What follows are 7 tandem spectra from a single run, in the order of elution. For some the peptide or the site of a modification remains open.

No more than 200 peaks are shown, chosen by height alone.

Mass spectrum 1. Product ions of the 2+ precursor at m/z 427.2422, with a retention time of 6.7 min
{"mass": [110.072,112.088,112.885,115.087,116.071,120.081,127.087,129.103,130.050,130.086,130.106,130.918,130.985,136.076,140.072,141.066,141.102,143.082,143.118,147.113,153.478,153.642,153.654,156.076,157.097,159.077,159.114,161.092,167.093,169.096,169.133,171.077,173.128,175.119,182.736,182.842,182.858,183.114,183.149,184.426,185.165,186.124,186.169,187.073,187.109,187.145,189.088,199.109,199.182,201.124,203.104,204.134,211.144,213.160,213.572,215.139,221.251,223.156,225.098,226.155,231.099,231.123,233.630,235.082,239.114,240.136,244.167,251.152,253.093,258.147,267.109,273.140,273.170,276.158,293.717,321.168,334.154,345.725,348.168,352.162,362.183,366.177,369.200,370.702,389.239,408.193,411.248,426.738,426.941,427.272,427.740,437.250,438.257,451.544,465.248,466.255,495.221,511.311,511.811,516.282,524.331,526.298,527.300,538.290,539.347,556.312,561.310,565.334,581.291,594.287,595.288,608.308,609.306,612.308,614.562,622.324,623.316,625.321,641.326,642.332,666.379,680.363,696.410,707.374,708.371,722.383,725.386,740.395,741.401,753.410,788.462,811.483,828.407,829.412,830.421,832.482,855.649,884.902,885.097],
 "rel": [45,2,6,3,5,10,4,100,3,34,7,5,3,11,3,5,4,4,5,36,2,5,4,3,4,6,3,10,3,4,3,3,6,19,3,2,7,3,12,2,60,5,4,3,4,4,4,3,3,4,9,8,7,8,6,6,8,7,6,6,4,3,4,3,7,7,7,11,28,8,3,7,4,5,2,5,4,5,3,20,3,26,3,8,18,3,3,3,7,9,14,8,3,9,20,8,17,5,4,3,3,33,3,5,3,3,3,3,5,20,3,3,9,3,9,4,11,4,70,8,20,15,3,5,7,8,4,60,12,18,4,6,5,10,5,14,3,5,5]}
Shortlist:
1) IVDHLEK (99%)
Modified residues: none
Bond coverage: 6 of 6
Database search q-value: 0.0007
Peak labels: 129.103 (y_1-H2O+), 641.326 (y_5+), 185.165 (a_2+), 740.395 (y_6+), 110.072 (immonium H), 147.113 (y_1+), 130.086 (y_1-NH3+), 526.298 (y_4+), 366.177 (internal DHL), 352.162 (internal VDH), 465.248 (b_4+), 389.239 (y_3+), 495.221 (internal DHLE), 741.401 (y_6+ M+1), 623.316 (y_5-H2O+), 437.250 (a_4+), 466.255 (b_4+ M+1), 258.147 (y_2-H2O+), 722.383 (y_6-H2O+), 213.160 (b_2+), 642.332 (y_5+ M+1), 370.702 (y_6++), 130.106 (y_1-H2O+ M+1), 707.374 (b_6+), 321.168 (y_5++), 276.158 (y_2+), 186.169 (a_2+ M+1), 362.183 (y_6-NH3++), 527.300 (y_4+ M+1), 438.257 (a_4+ M+1)

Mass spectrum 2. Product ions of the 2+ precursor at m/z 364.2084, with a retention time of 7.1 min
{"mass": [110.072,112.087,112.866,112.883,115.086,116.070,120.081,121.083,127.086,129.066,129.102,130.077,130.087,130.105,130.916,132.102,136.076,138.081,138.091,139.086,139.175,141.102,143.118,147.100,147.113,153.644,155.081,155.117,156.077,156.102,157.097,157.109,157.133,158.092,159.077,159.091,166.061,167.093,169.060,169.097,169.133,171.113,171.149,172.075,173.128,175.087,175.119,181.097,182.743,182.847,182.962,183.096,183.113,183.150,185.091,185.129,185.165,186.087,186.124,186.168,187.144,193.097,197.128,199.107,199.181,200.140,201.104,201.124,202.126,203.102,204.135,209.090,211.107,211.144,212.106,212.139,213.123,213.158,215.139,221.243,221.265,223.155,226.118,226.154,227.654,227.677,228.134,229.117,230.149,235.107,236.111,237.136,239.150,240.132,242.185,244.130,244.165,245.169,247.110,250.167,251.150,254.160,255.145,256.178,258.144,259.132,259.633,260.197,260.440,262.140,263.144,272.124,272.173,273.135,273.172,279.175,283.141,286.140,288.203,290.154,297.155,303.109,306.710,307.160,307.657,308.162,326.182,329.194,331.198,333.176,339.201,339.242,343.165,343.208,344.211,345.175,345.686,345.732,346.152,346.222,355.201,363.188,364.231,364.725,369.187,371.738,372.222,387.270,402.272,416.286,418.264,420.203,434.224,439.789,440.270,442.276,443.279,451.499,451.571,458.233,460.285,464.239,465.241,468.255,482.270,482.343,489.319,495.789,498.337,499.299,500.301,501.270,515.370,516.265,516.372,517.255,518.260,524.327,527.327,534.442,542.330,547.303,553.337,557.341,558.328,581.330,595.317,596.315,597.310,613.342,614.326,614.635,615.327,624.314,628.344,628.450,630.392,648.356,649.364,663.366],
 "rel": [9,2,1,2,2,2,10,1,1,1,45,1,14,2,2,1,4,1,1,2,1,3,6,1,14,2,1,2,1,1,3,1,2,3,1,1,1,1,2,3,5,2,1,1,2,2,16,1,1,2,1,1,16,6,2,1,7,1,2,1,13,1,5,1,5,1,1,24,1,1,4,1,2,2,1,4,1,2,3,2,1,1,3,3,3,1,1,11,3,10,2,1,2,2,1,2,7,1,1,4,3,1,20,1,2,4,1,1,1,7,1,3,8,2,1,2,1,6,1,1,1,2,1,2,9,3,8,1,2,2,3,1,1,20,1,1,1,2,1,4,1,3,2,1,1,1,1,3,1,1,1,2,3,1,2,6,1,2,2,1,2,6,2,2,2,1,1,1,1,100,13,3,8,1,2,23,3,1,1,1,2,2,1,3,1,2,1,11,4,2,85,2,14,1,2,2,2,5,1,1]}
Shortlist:
1) IDGVAPR (99%)
Modified residues: none
Bond coverage: 6 of 6
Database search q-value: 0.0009
Peak labels: 499.299 (y_5+), 614.326 (y_6+), 129.102 (internal GV-CO), 201.124 (a_2+), 255.145 (y_2-NH3+), 343.208 (y_3+), 175.119 (y_1+), 615.327 (y_6+ M+1), 500.301 (y_5+ M+1), 596.315 (y_6-H2O+), 229.117 (b_2+), 272.173 (y_2+), 326.182 (y_3-NH3+), 143.118 (internal VA-CO), 442.276 (y_4+), 286.140 (b_3+), 157.097 (internal GV), 272.124 (internal DGV), 158.092 (y_1-NH3+), 141.102 (internal AP-CO), 169.097 (internal AP), 130.105 (internal GV-CO M+1), 112.087 (immonium R-NH3), 258.144 (a_3+), 482.270 (y_5-NH3+), 171.113 (internal VA), 211.107 (b_2-H2O+), 228.134 (internal GVA), 355.201 (p-H2O++), 344.211 (y_3+ M+1), 157.109 (y_1-H2O+), 202.126 (a_2+ M+1), 443.279 (y_4+ M+1), 254.160 (y_2-H2O+)

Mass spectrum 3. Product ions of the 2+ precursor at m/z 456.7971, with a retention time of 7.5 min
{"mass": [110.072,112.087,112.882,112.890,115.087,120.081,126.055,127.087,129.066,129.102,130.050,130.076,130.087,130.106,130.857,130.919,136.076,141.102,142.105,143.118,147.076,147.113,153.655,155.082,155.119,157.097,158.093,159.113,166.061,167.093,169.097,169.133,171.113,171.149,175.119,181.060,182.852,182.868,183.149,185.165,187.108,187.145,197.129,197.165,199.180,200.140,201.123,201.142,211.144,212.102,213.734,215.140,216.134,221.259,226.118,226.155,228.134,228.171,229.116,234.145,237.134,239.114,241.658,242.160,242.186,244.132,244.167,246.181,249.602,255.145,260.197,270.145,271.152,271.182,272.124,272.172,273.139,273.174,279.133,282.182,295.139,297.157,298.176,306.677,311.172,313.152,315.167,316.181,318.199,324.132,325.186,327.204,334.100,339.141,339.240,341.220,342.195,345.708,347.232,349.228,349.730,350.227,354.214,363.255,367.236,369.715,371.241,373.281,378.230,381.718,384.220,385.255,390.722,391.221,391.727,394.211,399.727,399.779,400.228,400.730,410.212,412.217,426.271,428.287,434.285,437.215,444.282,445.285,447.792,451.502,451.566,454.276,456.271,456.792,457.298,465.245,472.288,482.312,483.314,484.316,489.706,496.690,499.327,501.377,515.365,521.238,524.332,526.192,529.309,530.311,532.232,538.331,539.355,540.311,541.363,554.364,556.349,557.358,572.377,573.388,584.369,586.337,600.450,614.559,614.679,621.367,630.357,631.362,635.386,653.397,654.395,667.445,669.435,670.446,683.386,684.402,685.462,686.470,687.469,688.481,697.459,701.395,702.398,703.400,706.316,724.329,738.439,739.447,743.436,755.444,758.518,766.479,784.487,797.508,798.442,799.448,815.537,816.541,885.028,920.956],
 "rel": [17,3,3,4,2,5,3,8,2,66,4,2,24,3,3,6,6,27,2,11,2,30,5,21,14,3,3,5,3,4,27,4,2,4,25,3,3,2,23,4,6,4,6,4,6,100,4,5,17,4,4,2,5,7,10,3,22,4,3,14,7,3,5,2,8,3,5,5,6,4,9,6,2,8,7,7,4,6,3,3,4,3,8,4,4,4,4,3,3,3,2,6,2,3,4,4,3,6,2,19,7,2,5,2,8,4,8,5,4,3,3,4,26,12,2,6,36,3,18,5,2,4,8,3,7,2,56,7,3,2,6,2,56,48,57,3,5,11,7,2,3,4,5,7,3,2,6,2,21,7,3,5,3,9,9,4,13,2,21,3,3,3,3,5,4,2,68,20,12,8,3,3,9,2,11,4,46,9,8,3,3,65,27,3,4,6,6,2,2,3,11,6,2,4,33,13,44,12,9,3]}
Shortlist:
1) [Carbamidomethyl]-GLIKSPIK (70%)
Peak labels: 200.140 (a_2+), 129.102 (y_1-H2O+), 444.282 (y_4+), 685.462 (y_6+), 147.113 (y_1+), 130.087 (y_1-NH3+), 228.134 (b_2+), 572.377 (y_5+), 556.349 (b_5+), 635.386 (b_6-H2O+), 686.470 (y_6+ M+1), 260.197 (y_2+), 653.397 (b_6+), 298.176 (internal SPI), 242.186 (y_2-H2O+), 426.271 (y_4-H2O+), 445.285 (y_4+ M+1), 327.204 (b_6++), 766.479 (b_7+), 538.331 (b_5-H2O+), 201.142 (a_2+ M+1), 341.220 (b_3+), 554.364 (y_5-H2O+), 339.240 (y_3-H2O+), 654.395 (b_6+ M+1), 667.445 (y_6-H2O+), 226.155 (b_4-H2O++), 399.779 (y_7++), 318.199 (b_6-H2O++), 447.792 (p-H2O++), 557.358 (b_5+ M+1)

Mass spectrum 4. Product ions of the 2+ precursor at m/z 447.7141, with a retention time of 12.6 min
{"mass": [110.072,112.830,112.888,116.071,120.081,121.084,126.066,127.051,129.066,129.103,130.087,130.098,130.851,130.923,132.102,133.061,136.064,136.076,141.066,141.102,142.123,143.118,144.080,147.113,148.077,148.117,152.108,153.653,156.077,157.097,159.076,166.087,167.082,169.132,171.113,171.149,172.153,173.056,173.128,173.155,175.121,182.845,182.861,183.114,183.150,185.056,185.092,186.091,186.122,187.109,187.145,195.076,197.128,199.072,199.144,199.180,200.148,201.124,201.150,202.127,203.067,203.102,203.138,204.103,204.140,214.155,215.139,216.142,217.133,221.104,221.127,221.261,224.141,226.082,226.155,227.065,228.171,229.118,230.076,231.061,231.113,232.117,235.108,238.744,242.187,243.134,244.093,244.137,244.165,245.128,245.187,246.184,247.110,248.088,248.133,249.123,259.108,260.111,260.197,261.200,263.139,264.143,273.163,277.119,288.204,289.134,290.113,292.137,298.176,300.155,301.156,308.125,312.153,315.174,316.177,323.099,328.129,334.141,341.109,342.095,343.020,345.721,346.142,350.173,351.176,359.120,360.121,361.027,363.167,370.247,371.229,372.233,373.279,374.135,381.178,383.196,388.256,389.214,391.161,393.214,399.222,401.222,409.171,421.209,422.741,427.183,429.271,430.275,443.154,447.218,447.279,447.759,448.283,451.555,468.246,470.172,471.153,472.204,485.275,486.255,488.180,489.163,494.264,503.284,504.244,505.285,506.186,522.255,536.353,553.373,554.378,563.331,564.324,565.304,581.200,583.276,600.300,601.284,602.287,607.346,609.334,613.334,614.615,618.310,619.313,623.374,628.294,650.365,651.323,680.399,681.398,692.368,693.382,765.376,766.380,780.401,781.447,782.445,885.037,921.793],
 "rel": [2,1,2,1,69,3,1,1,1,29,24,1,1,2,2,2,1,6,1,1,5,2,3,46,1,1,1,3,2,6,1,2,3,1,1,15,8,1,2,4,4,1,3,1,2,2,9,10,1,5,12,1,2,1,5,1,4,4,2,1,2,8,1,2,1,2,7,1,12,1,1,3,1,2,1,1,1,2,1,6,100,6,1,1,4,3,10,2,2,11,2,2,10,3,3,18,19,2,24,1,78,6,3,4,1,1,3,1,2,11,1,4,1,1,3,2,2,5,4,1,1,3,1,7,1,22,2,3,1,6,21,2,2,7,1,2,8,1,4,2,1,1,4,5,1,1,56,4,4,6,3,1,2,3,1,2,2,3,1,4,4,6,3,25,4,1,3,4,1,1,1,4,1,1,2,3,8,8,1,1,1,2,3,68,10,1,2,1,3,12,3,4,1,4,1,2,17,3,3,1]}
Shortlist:
1) EFDDQLK (99%)
Modified residues: none
Bond coverage: 6 of 6
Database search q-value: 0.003
Peak labels: 120.081 (immonium F), 618.310 (y_5+), 147.113 (y_1+), 129.103 (y_1-H2O+), 503.284 (y_4+), 260.197 (y_2+), 130.087 (y_1-NH3+), 359.120 (internal DDQ), 371.229 (y_3-NH3+), 259.108 (b_2-H2O+), 249.123 (a_2+), 619.313 (y_5+ M+1), 388.256 (y_3+), 600.300 (y_5-H2O+), 601.284 (y_5-NH3+), 374.135 (b_3-H2O+), 370.247 (y_3-H2O+), 489.163 (b_4-H2O+), 765.376 (y_6+), 277.119 (b_2+), 486.255 (y_4-NH3+), 242.187 (y_2-H2O+), 121.084 (immonium F M+1), 472.204 (internal DDQL), 506.186 (internal FDDQ), 372.233 (y_3-NH3+ M+1), 260.111 (b_2-H2O+ M+1), 360.121 (internal DDQ M+1), 383.196 (y_6++), 602.287 (y_5-NH3+ M+1), 261.200 (y_2+ M+1), 485.275 (y_4-H2O+), 148.117 (y_1+ M+1), 766.380 (y_6+ M+1)

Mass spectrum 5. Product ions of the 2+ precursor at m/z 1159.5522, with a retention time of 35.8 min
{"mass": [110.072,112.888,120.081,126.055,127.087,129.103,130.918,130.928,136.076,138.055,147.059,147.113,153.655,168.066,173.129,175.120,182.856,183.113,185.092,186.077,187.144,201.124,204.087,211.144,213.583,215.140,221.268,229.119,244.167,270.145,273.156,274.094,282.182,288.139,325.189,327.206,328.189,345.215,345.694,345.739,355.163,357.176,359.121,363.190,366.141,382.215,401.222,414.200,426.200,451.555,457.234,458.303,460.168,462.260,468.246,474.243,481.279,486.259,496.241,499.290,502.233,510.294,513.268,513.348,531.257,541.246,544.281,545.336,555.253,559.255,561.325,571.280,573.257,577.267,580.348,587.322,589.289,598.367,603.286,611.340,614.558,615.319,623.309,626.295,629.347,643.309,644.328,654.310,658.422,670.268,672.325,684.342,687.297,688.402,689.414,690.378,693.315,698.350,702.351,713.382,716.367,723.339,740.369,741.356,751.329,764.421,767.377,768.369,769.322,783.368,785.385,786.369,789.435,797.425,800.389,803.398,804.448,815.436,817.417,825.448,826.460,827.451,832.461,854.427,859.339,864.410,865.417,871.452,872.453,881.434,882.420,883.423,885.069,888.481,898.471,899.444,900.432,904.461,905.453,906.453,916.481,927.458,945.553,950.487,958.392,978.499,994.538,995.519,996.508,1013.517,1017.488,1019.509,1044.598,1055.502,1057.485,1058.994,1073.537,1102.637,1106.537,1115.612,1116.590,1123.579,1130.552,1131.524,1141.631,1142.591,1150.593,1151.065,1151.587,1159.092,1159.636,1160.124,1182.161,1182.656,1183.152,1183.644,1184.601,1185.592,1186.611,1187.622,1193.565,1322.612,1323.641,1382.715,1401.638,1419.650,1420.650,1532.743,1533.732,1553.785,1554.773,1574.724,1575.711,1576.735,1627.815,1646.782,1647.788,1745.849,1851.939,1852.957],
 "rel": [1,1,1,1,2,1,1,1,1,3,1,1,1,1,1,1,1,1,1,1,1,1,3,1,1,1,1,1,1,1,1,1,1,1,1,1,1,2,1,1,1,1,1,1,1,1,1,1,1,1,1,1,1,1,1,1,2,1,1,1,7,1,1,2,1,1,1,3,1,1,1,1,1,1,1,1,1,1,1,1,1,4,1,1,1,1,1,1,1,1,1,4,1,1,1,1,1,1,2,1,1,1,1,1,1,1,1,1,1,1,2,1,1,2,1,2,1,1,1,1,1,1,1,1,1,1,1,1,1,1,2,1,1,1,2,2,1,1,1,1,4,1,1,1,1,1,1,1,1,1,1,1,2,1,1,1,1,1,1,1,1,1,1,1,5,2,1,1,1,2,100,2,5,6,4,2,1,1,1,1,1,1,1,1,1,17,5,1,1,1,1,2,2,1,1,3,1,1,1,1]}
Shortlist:
1) GEGDTLVNIPESSDDVEVVSEK (90%)
Modified residues: none
Bond coverage: 17 of 21
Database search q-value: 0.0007
Peak labels: 1419.650 (y_13+), 1420.650 (y_13+ M+1), 1646.782 (y_15+), 899.444 (b_9+), 882.420 (b_9-NH3+), 129.103 (y_1-H2O+), 328.189 (internal VEV), 1532.743 (y_14+), 1193.565 (y_11+), 881.434 (b_9-H2O+), 1745.849 (y_16+), 672.325 (b_7+), 573.257 (b_6+), 786.369 (b_8+), 555.253 (b_6-H2O+), 768.369 (b_8-H2O+), 871.452 (a_9+), 147.113 (y_1+), 1647.788 (y_15+ M+1), 1401.638 (y_13-H2O+), 690.378 (y_6+), 654.310 (b_7-H2O+), 864.410 (y_16-H2O++), 462.260 (y_4+), 561.325 (y_5+), 1322.612 (y_12+), 363.190 (y_3+), 789.435 (y_7+), 904.461 (y_8+), 1106.537 (y_10+), 883.423 (b_9-NH3+ M+1), 359.121 (b_4+), 996.508 (b_10+), 978.499 (b_10-H2O+), 872.453 (a_9+ M+1), 327.206 (internal LVN), 644.328 (a_7+), 460.168 (b_5+), 325.189 (internal NIP), 1019.509 (y_9+)

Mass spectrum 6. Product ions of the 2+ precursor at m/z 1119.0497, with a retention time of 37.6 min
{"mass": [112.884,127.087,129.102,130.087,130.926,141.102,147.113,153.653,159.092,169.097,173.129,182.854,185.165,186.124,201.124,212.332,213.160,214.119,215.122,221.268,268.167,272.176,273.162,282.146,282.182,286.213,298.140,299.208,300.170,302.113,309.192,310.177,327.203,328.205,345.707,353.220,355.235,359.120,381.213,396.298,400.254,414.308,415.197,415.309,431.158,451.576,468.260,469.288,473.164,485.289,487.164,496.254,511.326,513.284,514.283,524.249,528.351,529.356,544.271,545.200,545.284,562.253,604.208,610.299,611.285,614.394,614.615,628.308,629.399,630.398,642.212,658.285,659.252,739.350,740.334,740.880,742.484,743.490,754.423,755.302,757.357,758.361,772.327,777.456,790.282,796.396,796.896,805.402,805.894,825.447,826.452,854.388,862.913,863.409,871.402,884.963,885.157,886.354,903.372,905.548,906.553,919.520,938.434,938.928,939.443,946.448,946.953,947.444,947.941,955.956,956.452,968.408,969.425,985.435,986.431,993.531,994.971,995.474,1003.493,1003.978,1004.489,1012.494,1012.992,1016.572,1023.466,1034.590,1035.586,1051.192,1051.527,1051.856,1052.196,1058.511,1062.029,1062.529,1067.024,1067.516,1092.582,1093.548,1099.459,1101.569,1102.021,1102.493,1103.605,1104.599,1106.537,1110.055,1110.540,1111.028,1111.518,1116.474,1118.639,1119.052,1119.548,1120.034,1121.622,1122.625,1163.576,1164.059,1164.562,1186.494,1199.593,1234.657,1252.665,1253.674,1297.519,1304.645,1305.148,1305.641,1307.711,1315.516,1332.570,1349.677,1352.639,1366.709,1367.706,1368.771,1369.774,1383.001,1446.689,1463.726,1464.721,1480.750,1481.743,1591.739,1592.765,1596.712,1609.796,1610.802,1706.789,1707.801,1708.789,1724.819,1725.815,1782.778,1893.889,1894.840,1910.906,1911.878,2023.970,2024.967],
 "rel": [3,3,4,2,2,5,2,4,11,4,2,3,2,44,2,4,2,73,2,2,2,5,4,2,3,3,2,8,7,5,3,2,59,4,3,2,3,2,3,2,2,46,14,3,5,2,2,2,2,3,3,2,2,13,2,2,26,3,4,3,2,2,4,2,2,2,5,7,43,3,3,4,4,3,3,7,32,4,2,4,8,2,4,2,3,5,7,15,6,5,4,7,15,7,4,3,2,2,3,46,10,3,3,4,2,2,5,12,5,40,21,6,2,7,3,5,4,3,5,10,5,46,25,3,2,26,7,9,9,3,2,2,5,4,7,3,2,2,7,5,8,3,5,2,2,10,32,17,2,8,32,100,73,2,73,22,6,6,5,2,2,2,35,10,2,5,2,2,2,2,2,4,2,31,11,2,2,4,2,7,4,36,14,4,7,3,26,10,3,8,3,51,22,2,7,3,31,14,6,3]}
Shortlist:
1) NVLWDENNMSEYLTNPK[Trimethyl]K (85%)
Modified residues: trimethylation on K17
Bond coverage: 16 of 17
Peak labels: 1119.052 (p++), 1119.548 (p++ M+1), 1121.622 (y_9+), 214.119 (b_2+), 327.203 (b_3+), 1724.819 (y_14+), 414.308 (y_3+), 1012.494 (y_16++), 905.548 (y_7+), 186.124 (a_2+), 629.399 (y_5+), 955.956 (y_15++), 1480.750 (y_12+), 1252.665 (y_10+), 742.484 (y_6+), 1110.540 (p-NH3++), 1910.906 (y_15+), 1366.709 (y_11+), 528.351 (y_4+), 1609.796 (y_13+), 1034.590 (y_8+), 1012.992 (y_16++ M+1), 1122.625 (y_9+ M+1), 1725.815 (y_14+ M+1), 956.452 (y_15++ M+1), 805.402 (y_13++), 862.913 (y_14++), 415.197 (internal LWD), 1481.743 (y_12+ M+1), 513.284 (b_4+), 947.444 (y_15-NH3++), 1367.706 (y_11+ M+1), 159.092 (immonium W), 1003.978 (y_16-NH3++), 1253.674 (y_10+ M+1), 1610.802 (y_13+ M+1), 906.553 (y_7+ M+1), 1110.055 (p-H2O++), 1116.474 (b_9+), 299.208 (a_3+), 757.357 (b_6+), 1707.801 (y_14-NH3+), 628.308 (b_5+), 985.435 (b_8+), 740.880 (y_12++), 863.409 (y_14++ M+1), 1099.459 (b_9-NH3+), 300.170 (internal LW), 1893.889 (y_15-NH3+), 796.896 (y_13-H2O++ M+1), 1463.726 (y_12-NH3+), 1592.765 (y_13-NH3+), 1035.586 (y_8+ M+1), 2023.970 (y_16+), 968.408 (b_8-NH3+), 302.113 (internal WD), 947.941 (y_15-NH3++ M+1), 1003.493 (y_16-H2O++), 1062.029 (y_17++), 796.396 (y_13-H2O++), 431.158 (internal WDE), 946.953 (y_15-H2O++), 1103.605 (y_9-H2O+), 272.176 (internal LW-CO), 1349.677 (y_11-NH3+), 871.402 (b_7+), 328.205 (b_3+ M+1), 1062.529 (y_17++ M+1), 129.102 (y_1-H2O+), 743.490 (y_6+ M+1), 1464.721 (y_12-NH3+ M+1), 630.398 (y_5+ M+1), 2024.967 (y_16+ M+1), 309.192 (b_3-H2O+), 739.350 (b_6-H2O+), 740.334 (b_6-NH3+), 415.309 (y_3+ M+1), 1016.572 (y_8-H2O+), 545.200 (internal WDEN), 529.356 (y_4+ M+1), 485.289 (a_4+), 986.431 (b_8+ M+1), 758.361 (b_6+ M+1), 610.299 (b_5-H2O+), 514.283 (b_4+ M+1), 1186.494 (b_10-NH3+), 396.298 (y_3-H2O+), 310.177 (b_3-NH3+), 130.087 (y_1-NH3+), 215.122 (b_2+ M+1), 496.254 (b_4-NH3+), 611.285 (b_5-NH3+), 511.326 (y_4-NH3+), 359.120 (internal DEN), 185.165 (internal VL-CO), 1234.657 (y_10-H2O+), 473.164 (internal DENN), 147.113 (y_1+), 213.160 (internal VL)

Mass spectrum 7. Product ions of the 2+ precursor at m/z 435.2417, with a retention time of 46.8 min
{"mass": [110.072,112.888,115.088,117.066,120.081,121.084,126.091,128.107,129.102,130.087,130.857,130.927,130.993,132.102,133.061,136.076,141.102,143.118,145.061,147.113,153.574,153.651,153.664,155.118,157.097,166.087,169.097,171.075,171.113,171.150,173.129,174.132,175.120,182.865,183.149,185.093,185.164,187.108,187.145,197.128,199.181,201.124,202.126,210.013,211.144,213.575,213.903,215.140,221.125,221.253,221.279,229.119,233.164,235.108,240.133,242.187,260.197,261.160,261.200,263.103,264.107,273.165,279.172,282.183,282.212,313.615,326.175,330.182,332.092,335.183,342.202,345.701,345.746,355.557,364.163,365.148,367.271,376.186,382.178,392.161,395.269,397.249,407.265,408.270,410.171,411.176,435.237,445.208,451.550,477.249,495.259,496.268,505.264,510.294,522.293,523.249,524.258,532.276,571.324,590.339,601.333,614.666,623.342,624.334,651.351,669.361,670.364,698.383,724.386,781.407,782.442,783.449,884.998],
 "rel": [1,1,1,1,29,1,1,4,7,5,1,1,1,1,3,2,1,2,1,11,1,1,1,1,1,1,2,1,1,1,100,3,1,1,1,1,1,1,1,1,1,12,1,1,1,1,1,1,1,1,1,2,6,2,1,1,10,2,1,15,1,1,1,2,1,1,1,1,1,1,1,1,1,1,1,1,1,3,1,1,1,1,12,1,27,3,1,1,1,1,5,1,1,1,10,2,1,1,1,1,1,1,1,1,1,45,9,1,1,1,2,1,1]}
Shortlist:
1) SLFDFIK (99%)
Modified residues: none
Bond coverage: 6 of 6
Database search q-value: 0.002
Peak labels: 173.129 (a_2+), 669.361 (y_5+), 120.081 (immonium F), 410.171 (internal FDF), 263.103 (internal FD), 407.265 (y_3+), 201.124 (b_2+), 147.113 (y_1+), 260.197 (y_2+), 522.293 (y_4+), 670.364 (y_5+ M+1), 129.102 (y_1-H2O+), 233.164 (internal LF-CO), 130.087 (y_1-NH3+), 174.132 (a_2+ M+1), 411.176 (internal FDF M+1), 376.186 (internal LFD), 235.108 (internal FD-CO), 782.442 (y_6+), 261.160 (internal LF), 242.187 (y_2-H2O+), 408.270 (y_3+ M+1), 121.084 (immonium F M+1), 651.351 (y_5-H2O+), 783.449 (y_6+ M+1), 264.107 (internal FD M+1), 202.126 (b_2+ M+1), 335.183 (y_5++), 330.182 (b_3-H2O+), 261.200 (y_2+ M+1), 505.264 (y_4-NH3+), 445.208 (b_4-H2O+), 326.175 (y_5-H2O++)

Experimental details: Organism: Saccharomyces cerevisiae. Experimental condition: material: affinity-purified protein complexes from cell lysate; medium: YPD rich medium; time: grown to OD600 1.0; extract: anti-FLAG or IgG bead affinity purification, on-bead trypsin digest. The digest was prepared with trypsin. The instrument was Q Exactive HF, and the fragmentation method was HCD.